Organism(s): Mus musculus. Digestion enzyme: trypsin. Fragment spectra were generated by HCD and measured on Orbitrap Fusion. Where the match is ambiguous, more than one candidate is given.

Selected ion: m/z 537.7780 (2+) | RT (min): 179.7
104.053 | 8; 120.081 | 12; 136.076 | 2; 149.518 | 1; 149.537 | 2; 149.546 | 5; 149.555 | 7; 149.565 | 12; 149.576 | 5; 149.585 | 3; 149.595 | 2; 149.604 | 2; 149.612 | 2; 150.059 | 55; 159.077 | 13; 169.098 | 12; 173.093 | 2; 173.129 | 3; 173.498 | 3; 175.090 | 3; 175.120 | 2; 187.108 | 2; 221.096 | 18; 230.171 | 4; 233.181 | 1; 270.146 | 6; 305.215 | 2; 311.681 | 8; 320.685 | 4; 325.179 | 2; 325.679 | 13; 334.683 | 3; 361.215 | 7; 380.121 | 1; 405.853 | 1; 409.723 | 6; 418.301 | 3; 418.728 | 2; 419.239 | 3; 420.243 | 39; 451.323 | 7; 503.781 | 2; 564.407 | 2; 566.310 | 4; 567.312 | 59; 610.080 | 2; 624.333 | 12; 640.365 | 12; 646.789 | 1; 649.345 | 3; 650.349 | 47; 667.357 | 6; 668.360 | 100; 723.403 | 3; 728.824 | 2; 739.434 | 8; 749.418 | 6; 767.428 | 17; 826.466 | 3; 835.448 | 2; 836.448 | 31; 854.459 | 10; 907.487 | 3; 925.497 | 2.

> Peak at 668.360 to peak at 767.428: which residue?
That is a gap of 99.068, so it matches valine (V) (residue mass 99.068).

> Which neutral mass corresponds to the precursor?
Evaluating 2 × (m/z − 1.00728) gives 1073.541 Da.

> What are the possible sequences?
(+304.21)-DFTVSAM
Certainty: confident, 99%

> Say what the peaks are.
668.360 (b3); 567.312 (b2); 150.059 (y1); 650.349 (b3-H2O); 420.243 (b1); 836.448 (b5-H2O); 221.096 (y2); 767.428 (b4); 159.077 (internal SA); 169.098 (internal VS-H2O); 120.081 (Imm-F); 640.365 (a3); 854.459 (b5); 104.053 (Imm-M); 739.434 (a4); 749.418 (b4-H2O); 907.487 (b6-H2O); 826.466 (a5); 305.215 (whole tag); 187.108 (internal VS); 925.497 (b6)